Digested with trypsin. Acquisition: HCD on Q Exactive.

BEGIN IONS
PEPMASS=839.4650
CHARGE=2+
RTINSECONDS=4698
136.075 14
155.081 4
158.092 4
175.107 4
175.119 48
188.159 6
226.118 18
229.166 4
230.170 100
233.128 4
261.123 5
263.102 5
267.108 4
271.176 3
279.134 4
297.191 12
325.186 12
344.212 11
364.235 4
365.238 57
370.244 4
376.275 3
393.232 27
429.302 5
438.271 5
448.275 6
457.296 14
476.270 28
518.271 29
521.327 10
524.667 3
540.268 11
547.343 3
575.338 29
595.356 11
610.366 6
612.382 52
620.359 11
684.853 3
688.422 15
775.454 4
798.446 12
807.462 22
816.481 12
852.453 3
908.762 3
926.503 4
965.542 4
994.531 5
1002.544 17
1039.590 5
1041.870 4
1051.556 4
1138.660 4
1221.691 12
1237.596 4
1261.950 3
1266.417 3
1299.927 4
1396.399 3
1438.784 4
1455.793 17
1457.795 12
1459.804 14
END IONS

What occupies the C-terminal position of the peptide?
Arginine, R.

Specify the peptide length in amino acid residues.
Peptide length = 13 residues.

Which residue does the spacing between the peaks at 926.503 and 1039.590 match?
The gap comes to 113.087. The residue that fits is leucine or isoleucine (L/I), residue mass 113.084.

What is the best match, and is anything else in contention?
(tmt)-YM(ox)VIQGEPGAVIR
Estimated probability: 99%

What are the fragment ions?
136.075 [imm(Y)], 158.092 [y1-NH3], 175.119 [y1], 226.118 [internal PGA], 230.170 [intact tag], 271.176 [y2-NH3], 325.186 [internal PGAV], 365.238 [a1], 370.244 [y3-NH3], 393.232 [b1], 438.271 [internal PGAVI], 476.270 [b2-CH4SO], 540.268 [b2], 575.338 [b3-CH4SO], 595.356 [y6-NH3], 612.382 [y6], 688.422 [b4-CH4SO], 798.446 [y8], 807.462 [precursor-CH4SO++], 816.481 [b5-CH4SO], 926.503 [y9], 1002.544 [b7-CH4SO], 1039.590 [y10], 1138.660 [y11], 1221.691 [y12-CH4SO]

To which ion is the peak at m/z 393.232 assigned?
It is b1 at m/z 393.232: the first residue (Y), charge 1+.